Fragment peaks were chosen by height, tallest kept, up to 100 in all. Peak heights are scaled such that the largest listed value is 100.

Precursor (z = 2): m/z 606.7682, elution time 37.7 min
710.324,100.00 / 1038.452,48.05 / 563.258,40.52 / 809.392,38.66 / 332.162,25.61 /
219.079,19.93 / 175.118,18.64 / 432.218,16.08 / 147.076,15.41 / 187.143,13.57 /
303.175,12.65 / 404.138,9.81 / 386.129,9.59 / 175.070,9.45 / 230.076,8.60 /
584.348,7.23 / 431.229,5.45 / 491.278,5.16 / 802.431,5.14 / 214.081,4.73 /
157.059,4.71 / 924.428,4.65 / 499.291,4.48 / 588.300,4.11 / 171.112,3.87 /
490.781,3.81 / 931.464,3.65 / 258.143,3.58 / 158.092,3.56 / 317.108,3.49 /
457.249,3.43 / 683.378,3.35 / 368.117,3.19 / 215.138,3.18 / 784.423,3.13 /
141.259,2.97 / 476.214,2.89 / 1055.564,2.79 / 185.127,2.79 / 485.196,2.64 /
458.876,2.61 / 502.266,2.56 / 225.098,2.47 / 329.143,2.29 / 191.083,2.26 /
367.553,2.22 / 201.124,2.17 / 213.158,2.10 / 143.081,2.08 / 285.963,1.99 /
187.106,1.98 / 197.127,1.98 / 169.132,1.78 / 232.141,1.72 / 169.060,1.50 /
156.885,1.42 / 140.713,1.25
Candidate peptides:
  SSGGDVFMEAGR (0.99)
Molecular formula: C49H77N15O19S | Theoretical neutral mass: 1211.5241 Da | Explained intensity: 68% | Backbone bonds with an ion: 9 of 11 | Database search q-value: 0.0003 | Observed mass: 1211.522 Da | Order taken from the database: none
Matched peaks: 147.076 (a(2)) | 157.059 (b(2)-H2O) | 158.092 (y(1)-NH3) | 175.070 (b(2)) | 175.118 (y(1)) | 214.081 (b(3)-H2O) | 230.076 (internal GGD) | 232.141 (y(2)) | 303.175 (y(3)) | 317.108 (internal SGGD) | 329.143 (internal GGDV) | 386.129 (b(5)-H2O) | 404.138 (b(5)) | 432.218 (y(4)) | 485.196 (b(6)-H2O) | 563.258 (y(5)) | 710.324 (y(6)) | 809.392 (y(7)) | 924.428 (y(8)) | 1038.452 (y(10))

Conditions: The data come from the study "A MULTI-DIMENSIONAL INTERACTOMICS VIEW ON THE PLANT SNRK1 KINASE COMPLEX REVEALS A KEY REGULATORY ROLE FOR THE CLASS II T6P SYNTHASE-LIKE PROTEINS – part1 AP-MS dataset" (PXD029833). This sample is of Arabidopsis thaliana origin. Digestion protease: trypsin.